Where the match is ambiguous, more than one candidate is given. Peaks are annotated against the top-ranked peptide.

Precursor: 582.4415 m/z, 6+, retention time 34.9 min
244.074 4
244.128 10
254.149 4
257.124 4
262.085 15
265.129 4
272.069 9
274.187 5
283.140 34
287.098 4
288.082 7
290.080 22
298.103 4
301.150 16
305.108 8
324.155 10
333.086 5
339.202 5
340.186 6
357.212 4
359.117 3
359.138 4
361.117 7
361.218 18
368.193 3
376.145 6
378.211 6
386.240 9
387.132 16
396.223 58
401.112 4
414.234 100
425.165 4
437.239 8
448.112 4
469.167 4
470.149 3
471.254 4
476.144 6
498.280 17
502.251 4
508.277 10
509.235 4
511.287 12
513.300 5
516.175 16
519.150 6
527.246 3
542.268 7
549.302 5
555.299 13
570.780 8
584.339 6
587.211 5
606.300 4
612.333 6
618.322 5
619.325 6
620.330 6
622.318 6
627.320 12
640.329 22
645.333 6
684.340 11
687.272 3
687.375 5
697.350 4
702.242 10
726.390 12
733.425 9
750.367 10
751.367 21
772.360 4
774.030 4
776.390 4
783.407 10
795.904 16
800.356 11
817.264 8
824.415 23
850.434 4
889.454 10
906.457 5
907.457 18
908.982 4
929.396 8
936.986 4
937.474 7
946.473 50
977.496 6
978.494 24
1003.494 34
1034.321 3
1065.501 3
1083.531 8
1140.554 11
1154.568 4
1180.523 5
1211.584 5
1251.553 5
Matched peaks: 274.187 y2 +VR; 361.218 y3 +S; 555.299 y4 +H[+57.0215]; 684.340 y5 +E; 783.407 y6 +V; 946.473 y7 +Y; 1003.494 y8 +G; 502.251 y8++; 1140.554 y9 +H; 570.780 y9++; 1211.584 y10 +A; 606.300 y10++; 824.415 y14++; 936.986 y16++ +PK; 697.350 y18+++ +GC[+57.0215]; 774.030 y20+++ +DD; 471.254 b5; 584.339 b6 +L; 288.082 int(DDG); 301.150 int(GDK); 324.155 int(PPE); 333.086 int(DGC[+57.0215]); 340.186 int(LPE); 357.212 int(DKL); 359.117 int(ADDG); 361.117 int(C[+57.0215]EA); 387.132 int(PEC[+57.0215]); 414.234 int(GDKL); 437.239 int(PPEI); 448.112 int(DDGC[+57.0215]); 476.144 int(C[+57.0215]EAD); 508.277 int(PPEIA); 516.175 int(PEC[+57.0215]E); 549.302 int(PKPPE); 587.211 int(PEC[+57.0215]EA); 645.333 int(PPEIAH); 702.242 int(PEC[+57.0215]EAD)
Likeliest peptide: AVGDKLPEC[+57.0215]EADDGC[+57.0215]PKPPEIAHGYVEH[+57.0215]SVR
Match probability: 30%
Lower-ranked matches: AVGDKLPEC[+57.0215]EADDGC[+57.0215]PKPPEIAH[+57.0215]GYVEHSVR (30%)
Positional isomers that this scan does not fully resolve.

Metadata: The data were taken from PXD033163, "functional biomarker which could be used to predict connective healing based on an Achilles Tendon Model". Sample organism: Homo sapiens. Recorded for this sample: material: Achilles tendon biopsy; clinical group: acute Achilles tendon rupture; method: C18 nanoLC, Q Exactive HF, data-dependent HCD. The peptides result from digestion with trypsin. Fragmentation was done with HCD.